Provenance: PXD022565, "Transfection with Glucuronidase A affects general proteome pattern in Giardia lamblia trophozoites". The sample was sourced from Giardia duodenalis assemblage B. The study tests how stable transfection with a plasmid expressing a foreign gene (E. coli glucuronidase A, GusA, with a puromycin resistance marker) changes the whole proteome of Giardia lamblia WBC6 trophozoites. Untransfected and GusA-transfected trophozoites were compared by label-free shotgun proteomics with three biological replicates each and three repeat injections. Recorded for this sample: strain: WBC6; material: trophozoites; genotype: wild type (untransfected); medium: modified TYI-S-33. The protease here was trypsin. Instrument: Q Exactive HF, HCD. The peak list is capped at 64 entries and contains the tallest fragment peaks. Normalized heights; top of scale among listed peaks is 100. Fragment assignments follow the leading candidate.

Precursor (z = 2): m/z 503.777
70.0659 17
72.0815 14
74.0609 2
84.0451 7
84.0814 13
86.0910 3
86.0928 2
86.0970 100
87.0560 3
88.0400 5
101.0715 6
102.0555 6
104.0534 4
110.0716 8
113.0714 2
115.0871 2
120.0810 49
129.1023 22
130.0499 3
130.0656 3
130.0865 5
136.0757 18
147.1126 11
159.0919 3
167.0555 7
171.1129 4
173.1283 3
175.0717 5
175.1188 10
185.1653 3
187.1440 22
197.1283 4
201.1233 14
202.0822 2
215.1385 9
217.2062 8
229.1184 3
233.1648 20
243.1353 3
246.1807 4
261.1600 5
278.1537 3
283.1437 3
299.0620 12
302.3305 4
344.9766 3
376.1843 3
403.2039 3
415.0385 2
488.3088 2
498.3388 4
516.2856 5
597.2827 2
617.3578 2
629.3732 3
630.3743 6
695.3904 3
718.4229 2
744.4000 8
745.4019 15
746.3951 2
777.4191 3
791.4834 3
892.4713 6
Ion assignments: 147.1126 (y1 +K) | 246.1807 (y2 +V) | 488.3088 (y4 +LE) | 617.3578 (y5 +E) | 243.1353 (b2 +EL) | 129.1023 (y1-H2O) | 130.0865 (y1-NH3) | 746.3951 (y6-H2O) | 102.0555 (a1) | 215.1385 (a2) | 72.0815 (V immonium) | 84.0451 (E-H2O immonium) | 84.0814 (K-NH3 immonium) | 86.0970 (L/I immonium) | 120.0810 (F immonium)
Candidate sequences:
  ELFELEVK | 0.99
Modified residues: none
Explained intensity: 47%
Bonds covered: 5 of 7